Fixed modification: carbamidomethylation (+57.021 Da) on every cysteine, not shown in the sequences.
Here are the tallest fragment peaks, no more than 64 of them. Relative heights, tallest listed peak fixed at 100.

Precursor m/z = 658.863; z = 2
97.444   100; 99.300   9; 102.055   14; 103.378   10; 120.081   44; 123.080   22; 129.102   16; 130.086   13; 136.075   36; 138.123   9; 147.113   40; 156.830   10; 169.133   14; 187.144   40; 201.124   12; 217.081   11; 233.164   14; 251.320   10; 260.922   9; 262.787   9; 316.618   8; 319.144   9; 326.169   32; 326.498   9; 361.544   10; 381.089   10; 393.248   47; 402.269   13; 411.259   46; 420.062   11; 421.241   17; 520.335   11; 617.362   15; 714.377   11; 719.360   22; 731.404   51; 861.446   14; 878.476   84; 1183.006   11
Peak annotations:
- 147.113: y1
- 402.269: y4
- 617.362: y6
- 731.404: y7
- 878.476: y8
- 326.169: b3
- 129.102: y1-H2O
- 130.086: y1-NH3
- 714.377: y7-NH3
- 861.446: y8-NH3
- 421.241: b4-H2O
- 120.081: imm(F)
Match: (pyro)-QLTIFNSQAAIK
How sure: high, 99%
PTMs: cyclisation to pyroglutamate on the N-terminus
Formula: C60H97N15O18
Calculated monoisotopic mass: 1315.7136 Da
Intensity explained: 40%
Stretches of unproven order: Q1-T3, S7-Q8, A9-I11

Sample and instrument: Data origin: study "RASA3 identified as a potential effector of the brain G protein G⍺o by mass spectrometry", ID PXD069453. In terms of species, the sample is from Mus musculus. The sample: material: whole brain lysate immunoprecipitate; treatment: control IgG IP; extract: gel plug in-gel tryptic digest. Peptides were generated by digestion with trypsin. The instrument was Q Exactive Plus, and the fragmentation method was HCD.